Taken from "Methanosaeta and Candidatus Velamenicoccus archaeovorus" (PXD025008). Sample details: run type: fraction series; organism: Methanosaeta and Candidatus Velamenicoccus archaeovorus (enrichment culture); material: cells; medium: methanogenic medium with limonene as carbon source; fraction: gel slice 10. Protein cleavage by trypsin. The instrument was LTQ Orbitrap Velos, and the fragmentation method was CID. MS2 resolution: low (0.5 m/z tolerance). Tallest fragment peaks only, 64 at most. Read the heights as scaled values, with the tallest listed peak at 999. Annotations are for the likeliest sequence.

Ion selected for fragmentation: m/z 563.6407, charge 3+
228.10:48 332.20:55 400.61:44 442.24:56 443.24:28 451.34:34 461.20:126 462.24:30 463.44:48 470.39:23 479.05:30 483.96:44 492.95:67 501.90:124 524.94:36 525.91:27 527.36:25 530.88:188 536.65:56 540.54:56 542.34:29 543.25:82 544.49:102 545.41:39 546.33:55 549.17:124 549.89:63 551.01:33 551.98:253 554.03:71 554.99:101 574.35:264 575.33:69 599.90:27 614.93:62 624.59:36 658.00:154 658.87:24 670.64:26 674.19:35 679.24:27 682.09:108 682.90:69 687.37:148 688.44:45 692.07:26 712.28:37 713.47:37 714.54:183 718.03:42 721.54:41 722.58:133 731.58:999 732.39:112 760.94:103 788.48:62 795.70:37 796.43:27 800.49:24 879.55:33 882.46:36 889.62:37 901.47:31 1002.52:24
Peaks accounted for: y4 332.20 | y5 461.20 | y6 574.35 | y7 687.37 | y8 788.48 | y9 889.62 | y13++ 682.09 | y14++ 731.58 | y15+++ 530.88 | b2 228.10 | b4 442.24 | b7 800.49 | b8 901.47 | b8++ 451.34 | b9 1002.52 | b9++ 501.90 | b11++ 614.93 | y14-H2O++ 722.58 | y5 iso1 462.24 | y6 iso1 575.33 | y7 iso1 688.44
Rank 1: VKVDKDDTTIIEGAGK, probability 99%
Formula: C72H125N19O27
Bond coverage: 10 of 15
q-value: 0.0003
Measured neutral mass: 1687.900 Da
Order taken from the database: K5-D7, G13-K16